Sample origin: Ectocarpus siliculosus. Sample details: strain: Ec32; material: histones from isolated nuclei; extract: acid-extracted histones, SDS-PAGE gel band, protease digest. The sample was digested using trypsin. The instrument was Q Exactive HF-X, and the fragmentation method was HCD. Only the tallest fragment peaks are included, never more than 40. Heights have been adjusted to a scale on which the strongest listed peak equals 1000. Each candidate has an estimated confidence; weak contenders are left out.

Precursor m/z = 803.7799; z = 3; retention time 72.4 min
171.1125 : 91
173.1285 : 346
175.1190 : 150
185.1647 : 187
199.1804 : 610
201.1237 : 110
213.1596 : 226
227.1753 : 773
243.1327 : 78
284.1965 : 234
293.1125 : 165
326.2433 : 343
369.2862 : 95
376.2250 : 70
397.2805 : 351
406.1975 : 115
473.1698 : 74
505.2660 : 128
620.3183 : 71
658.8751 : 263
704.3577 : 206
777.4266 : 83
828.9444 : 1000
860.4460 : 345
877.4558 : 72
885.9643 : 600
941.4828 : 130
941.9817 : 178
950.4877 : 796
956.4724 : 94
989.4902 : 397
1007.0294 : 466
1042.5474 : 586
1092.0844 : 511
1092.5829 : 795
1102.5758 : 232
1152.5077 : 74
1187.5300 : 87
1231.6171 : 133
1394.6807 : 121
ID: IIVAIENPQDVVAISARPYGQR
ID confidence: strong
Modifications: none
Formula: C107H177N31O32
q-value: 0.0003
Precursor neutral mass: 2408.318 Da
Residues the ladder does not order: P8-D10, V11-R17, P18-Q21
Ions assigned:
VA internal	171.1125
IS-CO internal	173.1285
y1	175.1190
a2	199.1804
IS internal	201.1237
b2	227.1753
IE internal	243.1327
IVA internal	284.1965
b3	326.2433
a4	369.2862
b4	397.2805
y5	620.3183
y12²⁺	658.8751
y15²⁺	828.9444
y16-NH3²⁺	877.4558
y16²⁺	885.9643
y17-H2O²⁺	941.4828
y17-NH3²⁺	941.9817
y17²⁺	950.4877
y18²⁺	1007.0294
y19²⁺	1042.5474
y20²⁺	1092.0844
y20²⁺ iso1	1092.5829
Probable second peptide in the scan: VLYEIEGVSEELAR (2+, m/z 803.92): b2 213.1596, b3 376.2250, b4 505.2660, y6 704.3577, y8 860.4460, y9 989.4902, y10 1102.5758, y11 1231.6171, y12 1394.6807